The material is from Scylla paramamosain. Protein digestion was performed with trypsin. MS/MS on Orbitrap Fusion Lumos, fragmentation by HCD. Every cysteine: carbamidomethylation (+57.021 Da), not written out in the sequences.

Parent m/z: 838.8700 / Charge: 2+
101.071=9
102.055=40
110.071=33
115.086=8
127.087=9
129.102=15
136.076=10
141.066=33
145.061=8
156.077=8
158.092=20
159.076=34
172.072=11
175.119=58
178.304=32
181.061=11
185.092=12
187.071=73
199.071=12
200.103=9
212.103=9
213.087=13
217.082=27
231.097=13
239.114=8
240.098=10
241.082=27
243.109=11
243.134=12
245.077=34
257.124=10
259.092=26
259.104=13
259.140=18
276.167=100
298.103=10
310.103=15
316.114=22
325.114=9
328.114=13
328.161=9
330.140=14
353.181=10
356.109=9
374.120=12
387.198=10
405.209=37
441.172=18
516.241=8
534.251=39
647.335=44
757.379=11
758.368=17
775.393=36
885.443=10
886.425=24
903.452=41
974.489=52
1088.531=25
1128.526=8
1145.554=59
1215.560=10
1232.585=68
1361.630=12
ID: ADEESGNAQQLEETR [secure]
Precursor mass error: -1.8 ppm
Protein's organism: Scylla paramamosain
Residues whose order the peaks leave open: A1-D2
Fragment annotation:
Q immonium	101.071
E immonium	102.055
int SG	145.061
y1-NH3	158.092
a2	159.076
int GN	172.072
y1	175.119
b2	187.071
int ES-H2O	199.071
int AQ	200.103
int ET-H2O	213.087
int ES	217.082
int ET	231.097
int EE-H2O	241.082
int GNA	243.109
int LE	243.134
int DE	245.077
int QQ	257.124
int EE	259.092
int SGN	259.104
y2-NH3	259.140
y2	276.167
b3-H2O	298.103
b3	316.114
int AQQ	328.161
int SGNA	330.140
int DEE-H2O	356.109
int DEE	374.120
y3-H2O	387.198
y3	405.209
y4-H2O	516.241
y4	534.251
y5	647.335
y6-H2O	757.379
y6-NH3	758.368
y6	775.393
y7-H2O	885.443
y7-NH3	886.425
y7	903.452
y8	974.489
y9	1088.531
y10-NH3	1128.526
y10	1145.554
y11-NH3	1215.560
y11	1232.585
y12	1361.630